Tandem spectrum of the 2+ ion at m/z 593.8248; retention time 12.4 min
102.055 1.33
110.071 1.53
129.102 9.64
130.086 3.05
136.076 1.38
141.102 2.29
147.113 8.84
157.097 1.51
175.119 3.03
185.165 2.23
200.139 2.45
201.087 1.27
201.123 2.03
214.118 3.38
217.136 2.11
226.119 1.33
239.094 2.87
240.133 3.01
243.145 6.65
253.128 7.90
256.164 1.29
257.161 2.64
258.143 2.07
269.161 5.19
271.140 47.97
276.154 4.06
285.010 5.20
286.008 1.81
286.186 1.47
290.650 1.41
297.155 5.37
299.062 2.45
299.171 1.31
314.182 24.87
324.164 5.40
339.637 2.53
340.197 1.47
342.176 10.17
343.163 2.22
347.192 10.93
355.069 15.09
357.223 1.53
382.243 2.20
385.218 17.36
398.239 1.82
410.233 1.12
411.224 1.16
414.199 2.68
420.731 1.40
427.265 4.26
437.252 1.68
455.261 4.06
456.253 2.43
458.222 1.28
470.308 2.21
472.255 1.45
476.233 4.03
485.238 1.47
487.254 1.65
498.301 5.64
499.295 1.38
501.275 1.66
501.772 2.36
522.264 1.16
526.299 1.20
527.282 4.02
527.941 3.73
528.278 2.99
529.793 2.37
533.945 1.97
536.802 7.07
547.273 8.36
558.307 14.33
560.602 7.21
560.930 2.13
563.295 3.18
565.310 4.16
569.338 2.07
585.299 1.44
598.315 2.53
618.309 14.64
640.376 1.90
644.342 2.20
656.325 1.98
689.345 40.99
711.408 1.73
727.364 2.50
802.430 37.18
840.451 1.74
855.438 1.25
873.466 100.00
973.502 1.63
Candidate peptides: {"AK[GG]AIAAAEAEK": "99%"}
Calculated monoisotopic mass: 1185.6354 Da | Share of listed intensity explained: 61% | Bonds covered: 10 of 10 | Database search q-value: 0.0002 | Order not fixed by the main ion series: none
Peak assignments:
m/z 147.11: y1 +K
m/z 276.15: y2 +E
m/z 347.19: y3 +A
m/z 476.23: y4 +E
m/z 547.27: y5 +A
m/z 618.31: y6 +A
m/z 689.35: y7 +A
m/z 802.43: y8 +I
m/z 873.47: y9 +A
m/z 558.31: y10++ +K[GG]
m/z 314.18: b2 +AK[GG]
m/z 385.22: b3 +A
m/z 498.30: b4 +I
m/z 569.34: b5 +A
m/z 640.38: b6 +A
m/z 711.41: b7 +A
m/z 840.45: b8 +E
m/z 420.73: b8++
m/z 456.25: b9++ +A
m/z 129.10: y1-H2O
m/z 130.09: y1-NH3
m/z 258.14: y2-H2O
m/z 458.22: y4-H2O
m/z 297.16: b2-NH3
m/z 286.19: a2
m/z 357.22: a3
m/z 470.31: a4
m/z 201.09: int(AE)
m/z 214.12: int(AAA)
m/z 256.16: int(AIA)
m/z 343.16: int(AAAE)
m/z 427.27: int(K[GG]AI)
m/z 102.06: imm(E)

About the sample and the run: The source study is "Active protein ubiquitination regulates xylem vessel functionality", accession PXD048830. Sample source (organism): Arabidopsis thaliana. Sample details: material: seedling; treatment: dexamethasone (DEX); dose: 10 uM; time: 6 h; medium: Murashige and Skoog medium; extract: ubiquitin remnant (K-ε-GG) peptide immunoprecipitation. Enzyme used for proteolysis: trypsin. Spectra were acquired by HCD fragmentation; the instrument was Q Exactive Plus.